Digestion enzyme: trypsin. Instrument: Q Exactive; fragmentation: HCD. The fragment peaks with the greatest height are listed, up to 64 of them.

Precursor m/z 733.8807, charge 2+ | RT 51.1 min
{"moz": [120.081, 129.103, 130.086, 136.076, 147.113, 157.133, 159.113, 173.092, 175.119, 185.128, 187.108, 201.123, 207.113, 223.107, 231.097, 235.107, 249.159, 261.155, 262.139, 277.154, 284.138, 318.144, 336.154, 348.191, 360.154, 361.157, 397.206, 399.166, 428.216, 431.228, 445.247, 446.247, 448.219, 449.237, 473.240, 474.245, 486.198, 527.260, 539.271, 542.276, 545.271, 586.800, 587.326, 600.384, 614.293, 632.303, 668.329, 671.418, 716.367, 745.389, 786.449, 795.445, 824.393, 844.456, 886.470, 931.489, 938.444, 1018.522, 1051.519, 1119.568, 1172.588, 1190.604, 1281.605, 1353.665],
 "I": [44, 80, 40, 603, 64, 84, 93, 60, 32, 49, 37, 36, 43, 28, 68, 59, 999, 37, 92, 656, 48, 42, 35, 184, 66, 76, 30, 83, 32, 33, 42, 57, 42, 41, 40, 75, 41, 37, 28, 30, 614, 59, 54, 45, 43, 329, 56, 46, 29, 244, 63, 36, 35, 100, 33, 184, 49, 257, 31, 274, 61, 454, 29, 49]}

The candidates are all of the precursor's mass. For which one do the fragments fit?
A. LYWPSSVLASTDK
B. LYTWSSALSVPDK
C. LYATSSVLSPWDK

C fits best.

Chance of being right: 0.99
Peak assignments: 147.11 y1+, 262.14 y2+, 448.22 y3+, 545.27 y4+, 632.30 y5+, 745.39 y6+, 844.46 y7+, 931.49 y8+, 1018.52 y9+, 1119.57 y10+, 1190.60 y11+, 1353.67 y12+, 277.15 b2+, 348.19 b3+, 449.24 b4+, 129.10 y1-H2O+, 130.09 y1-NH3+, 527.26 y4-H2O+, 614.29 y5-H2O+, 1172.59 y11-H2O+, 586.80 y11-H2O++, 668.33 y12-H2O++, 431.23 b4-H2O+, 249.16 a2+, 159.11 internal SV-CO, 173.09 internal AT, 187.11 internal SV, 201.12 internal LS, 207.11 internal YA-CO, 235.11 internal YA, 284.14 internal PW, 318.14 internal YAT-H2O, 336.15 internal YAT, 399.17 internal PWD, 486.20 internal SPWD, 136.08 Y immonium